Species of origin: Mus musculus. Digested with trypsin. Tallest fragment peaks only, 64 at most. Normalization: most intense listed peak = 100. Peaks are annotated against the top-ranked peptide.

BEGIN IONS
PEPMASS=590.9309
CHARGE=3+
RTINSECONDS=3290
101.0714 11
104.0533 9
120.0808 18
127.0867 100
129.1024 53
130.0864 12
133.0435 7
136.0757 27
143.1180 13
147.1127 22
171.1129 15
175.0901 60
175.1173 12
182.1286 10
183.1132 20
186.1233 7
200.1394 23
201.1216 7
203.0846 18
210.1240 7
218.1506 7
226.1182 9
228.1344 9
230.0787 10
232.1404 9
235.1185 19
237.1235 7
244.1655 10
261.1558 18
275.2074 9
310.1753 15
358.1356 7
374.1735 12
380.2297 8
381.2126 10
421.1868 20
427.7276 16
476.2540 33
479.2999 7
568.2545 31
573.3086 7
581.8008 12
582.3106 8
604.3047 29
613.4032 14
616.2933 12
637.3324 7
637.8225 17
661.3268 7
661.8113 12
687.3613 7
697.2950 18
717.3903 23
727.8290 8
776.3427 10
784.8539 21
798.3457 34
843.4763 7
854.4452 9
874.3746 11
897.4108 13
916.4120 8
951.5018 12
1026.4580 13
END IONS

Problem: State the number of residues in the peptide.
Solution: Peptide length = 15 residues.

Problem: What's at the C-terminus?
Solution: K, lysine.

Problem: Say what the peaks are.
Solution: 175.0901 is a2; 129.1024 is y1-H2O; 798.3457 is y6; 568.2545 is y4; 147.1127 is y1; 784.8539 is y13++; 421.1868 is y3; 261.1558 is y2; 697.2950 is y5; 120.0808 is Imm-F; 203.0846 is b2; 1026.4580 is y8; 897.4108 is y7; 130.0864 is y1-NH3; 661.8113 is y11-NH3++; 874.3746 is b8; 101.0714 is Imm-Q; 776.3427 is y13-NH3++; 104.0533 is Imm-M; 727.8290 is y12++; 358.1356 is internal NDQ; 133.0435 is Imm-C(cam)

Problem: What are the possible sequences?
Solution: AMNDQGKEVTEFC(+57.02)NK
Match probability: 0.99
Lower-ranked matches: none

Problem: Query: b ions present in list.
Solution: b2 and b8.

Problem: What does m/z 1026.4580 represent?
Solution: The peak at m/z 1026.4580 comes from y8, that is, the last 8 residues (EVTEFCNK), charge 1+.

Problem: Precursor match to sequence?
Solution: Since the calculated m/z is 590.9310, the error works out to -0.2 ppm.